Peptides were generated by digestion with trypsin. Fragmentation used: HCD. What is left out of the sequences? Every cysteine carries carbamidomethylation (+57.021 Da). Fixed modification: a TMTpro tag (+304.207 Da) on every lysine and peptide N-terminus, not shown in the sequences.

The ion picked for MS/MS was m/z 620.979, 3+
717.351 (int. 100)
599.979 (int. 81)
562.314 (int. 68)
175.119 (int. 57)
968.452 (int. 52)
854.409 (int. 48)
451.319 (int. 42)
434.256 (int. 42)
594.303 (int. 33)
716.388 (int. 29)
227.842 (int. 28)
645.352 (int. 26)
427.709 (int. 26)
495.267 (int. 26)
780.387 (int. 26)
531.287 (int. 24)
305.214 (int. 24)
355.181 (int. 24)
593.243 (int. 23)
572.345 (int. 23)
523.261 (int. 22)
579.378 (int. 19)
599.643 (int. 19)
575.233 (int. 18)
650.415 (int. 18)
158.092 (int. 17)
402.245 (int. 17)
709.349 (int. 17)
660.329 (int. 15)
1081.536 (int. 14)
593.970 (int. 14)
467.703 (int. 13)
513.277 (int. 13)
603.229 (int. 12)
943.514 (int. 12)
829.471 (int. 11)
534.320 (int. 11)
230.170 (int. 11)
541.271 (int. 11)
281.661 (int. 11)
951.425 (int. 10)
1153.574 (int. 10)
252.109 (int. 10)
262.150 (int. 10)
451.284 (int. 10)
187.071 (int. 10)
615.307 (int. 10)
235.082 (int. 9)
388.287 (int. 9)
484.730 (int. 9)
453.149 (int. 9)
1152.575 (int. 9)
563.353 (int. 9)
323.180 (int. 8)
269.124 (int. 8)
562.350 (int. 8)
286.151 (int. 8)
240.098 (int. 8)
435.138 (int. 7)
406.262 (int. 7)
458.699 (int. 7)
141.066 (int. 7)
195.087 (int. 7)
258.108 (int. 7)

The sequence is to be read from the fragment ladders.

Given a precursor m/z of 620.979 and a charge of 3+, the neutral mass equals 1859.915 Da.

Beginning at water plus a proton (19.018), read the y ions from the C-terminus:
y1 175.119: +156.101 = R
y3 402.245: +227.126 = possibly A + R, or L/I + N, or Q + V
y4 531.287: +129.042 = E
y5 660.329: +129.042 = E
y6 717.351: +57.022 = G
y7 854.409: +137.058 = H
y8 968.452: +114.043 = N
y9 1081.536: +113.084 = L/I
y10 1152.575: +71.039 = A
Delta (MH+ - last y): 708.35 = an unread stretch

b series, N-terminal end first, starting from the mass of a proton (1.007):
b1 434.256: +433.249 = E with the terminal +304.21
b2 562.314: +128.058 = Q
b3 709.349: +147.035 = M(+15.99)
b4 780.387: +71.038 = A

From these steps alone: EQM[Oxidation]ALNHGEE[gap 227.126]R. Leu and Ile weigh the same, so both are written L.

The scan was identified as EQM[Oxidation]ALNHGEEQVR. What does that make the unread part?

227.126: QV, 227.127 by calculation
Whole peptide: calculated 1859.912 Da, measured 1859.915.

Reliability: 0.99
Explained peaks:
- y1-NH3, 158.092
- y1, 175.119
- int GE, 187.071
- int HG, 195.087
- int EQ-H2O, 240.098
- int NH, 252.109
- int EQ, 258.108
- intact tag, 305.214
- y3, 402.245
- a1, 406.262
- y7²⁺, 427.709
- b1, 434.256
- y8²⁺, 484.730
- y4-H2O, 513.277
- y4, 531.287
- a2, 534.320
- y9²⁺, 541.271
- b2, 562.314
- parent-CH4SO³⁺, 599.643
- parent-NH3³⁺, 615.307
- b3-CH4SO, 645.352
- y5, 660.329
- b3, 709.349
- b4-CH4SO, 716.388
- y6, 717.351
- b4, 780.387
- b5-CH4SO, 829.471
- y7, 854.409
- b6-CH4SO, 943.514
- y8-NH3, 951.425
- y8, 968.452
- y9, 1081.536
- y10, 1152.575
- y10+i, 1153.574